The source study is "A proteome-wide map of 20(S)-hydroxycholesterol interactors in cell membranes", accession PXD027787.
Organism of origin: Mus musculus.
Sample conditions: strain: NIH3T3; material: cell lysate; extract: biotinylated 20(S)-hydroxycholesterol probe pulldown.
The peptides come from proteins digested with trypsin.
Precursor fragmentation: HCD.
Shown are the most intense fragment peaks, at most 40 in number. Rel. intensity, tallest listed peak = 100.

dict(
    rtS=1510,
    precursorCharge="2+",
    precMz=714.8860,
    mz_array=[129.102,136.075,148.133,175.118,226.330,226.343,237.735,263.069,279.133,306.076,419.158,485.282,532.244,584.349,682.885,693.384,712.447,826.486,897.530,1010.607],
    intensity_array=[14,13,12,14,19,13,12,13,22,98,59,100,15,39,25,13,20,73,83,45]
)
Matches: {"(+43.01)-DM(+15.99)LLANKVPAAAR": "90%"}
PTMs: carbamylation on the N-terminus and oxidation on M2; Chemical formula: C60H105N19O19S; Calculated mass: 1427.7555 Da; Intensity explained: 81%; Backbone bonds with an ion: 8 of 12; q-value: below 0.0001; Protein: Large ribosomal subunit protein uL10 (Rplp0, P14869); Location: 100-112; Taxon: Mus musculus; Measured neutral mass: 1427.757 Da
Fragment ions:
* 175.118 = y_1 +R
* 485.282 = y_5
* 584.349 = y_6 +V
* 712.447 = y_7 +K
* 826.486 = y_8 +N
* 897.530 = y_9 +A
* 1010.607 = y_10 +L
* 306.076 = b_2 +(+43.01)-DM(+15.99)
* 419.158 = b_3 +L
* 532.244 = b_4 +L
* 682.885 = parent-CH4SO++